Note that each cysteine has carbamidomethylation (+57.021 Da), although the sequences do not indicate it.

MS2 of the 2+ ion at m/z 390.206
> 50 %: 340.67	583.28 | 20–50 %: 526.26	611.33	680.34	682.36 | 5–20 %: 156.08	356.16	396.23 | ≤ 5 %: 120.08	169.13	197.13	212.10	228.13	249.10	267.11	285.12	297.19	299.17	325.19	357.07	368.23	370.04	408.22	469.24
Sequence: VPGGLAEH
Match confidence: 99%
Modifications: none
Formula: C34H54N10O11
Calculated monoisotopic mass: 778.3974 Da
Intensity explained: 81%
Bonds covered: 7 of 7
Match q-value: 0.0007
Protein match: Decorin (DCN, P07585)
Position in protein: 284-291
Protein's organism: Homo sapiens
Residues the ladder does not order: none
Annotated peaks:
156.08  y_1
285.12  y_2
356.16  y_3
469.24  y_4
526.26  y_5
583.28  y_6
680.34  y_7
340.67  y_7^2
197.13  b_2
267.11  y_2-H2O
169.13  a_2
212.10  internal PGG
228.13  internal GGL
299.17  internal GGLA
325.19  internal PGGL
396.23  internal PGGLA

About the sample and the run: The sample is from Homo sapiens. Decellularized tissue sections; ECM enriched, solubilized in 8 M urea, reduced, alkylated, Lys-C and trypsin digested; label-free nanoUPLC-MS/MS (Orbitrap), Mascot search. Sample conditions: clinical group: ovarian cancer metastasis; extract: ECM enrichment, urea solubilization, trypsin digest. Protease used: trypsin. The experiment used Q Exactive as its mass spectrometer.